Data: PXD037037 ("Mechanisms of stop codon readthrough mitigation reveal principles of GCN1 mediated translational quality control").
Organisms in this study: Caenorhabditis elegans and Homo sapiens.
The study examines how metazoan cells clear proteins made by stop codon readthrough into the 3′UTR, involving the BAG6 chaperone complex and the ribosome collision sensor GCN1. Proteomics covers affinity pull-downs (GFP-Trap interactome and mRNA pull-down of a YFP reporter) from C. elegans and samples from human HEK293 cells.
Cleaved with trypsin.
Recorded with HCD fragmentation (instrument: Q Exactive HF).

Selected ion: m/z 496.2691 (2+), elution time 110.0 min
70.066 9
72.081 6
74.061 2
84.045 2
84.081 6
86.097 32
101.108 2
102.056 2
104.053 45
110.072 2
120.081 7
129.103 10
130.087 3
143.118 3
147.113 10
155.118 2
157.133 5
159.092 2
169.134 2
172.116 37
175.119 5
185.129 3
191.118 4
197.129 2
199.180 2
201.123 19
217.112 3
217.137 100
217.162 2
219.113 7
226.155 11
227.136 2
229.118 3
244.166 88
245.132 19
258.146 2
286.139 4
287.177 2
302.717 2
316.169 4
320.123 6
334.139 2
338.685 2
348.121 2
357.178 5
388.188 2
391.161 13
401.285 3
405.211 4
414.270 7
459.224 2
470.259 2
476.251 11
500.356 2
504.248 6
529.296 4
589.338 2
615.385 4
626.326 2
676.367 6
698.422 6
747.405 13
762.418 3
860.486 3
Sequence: MLAFDGIPK, firm, 99%
PTMs: none; Calculated monoisotopic mass: 990.5208 Da; Source protein: NADH dehydrogenase [ubiquinone] 1 alpha subcomplex subunit 10, mitochondrial (nuo-4, Q21233); Protein positions: 335-343; Protein's organism: Caenorhabditis elegans; Residues the ladder does not order: G6-I7
Peaks accounted for: 217.137 a2+ | 244.166 y2+ | 104.053 M immonium | 86.097 L/I immonium | 245.132 b2+ | 747.405 y7+ | 391.161 int AFDG | 226.155 y2-H2O+ | 147.113 y1+ | 129.103 y1-H2O+ | 70.066 P immonium | 120.081 F immonium | 414.270 y4+ | 219.113 int AF | 84.081 K-NH3 immonium | 676.367 y6+ | 320.123 int FDG | 157.133 int LA-CO | 316.169 b3+ | 286.139 int DGI | 191.118 int AF-CO | 529.296 y5+ | 860.486 y8+ | 130.087 y1-NH3+ | 185.129 int LA | 334.139 int AFD | 101.108 K immonium | 338.685 y6++ | 227.136 y2-NH3+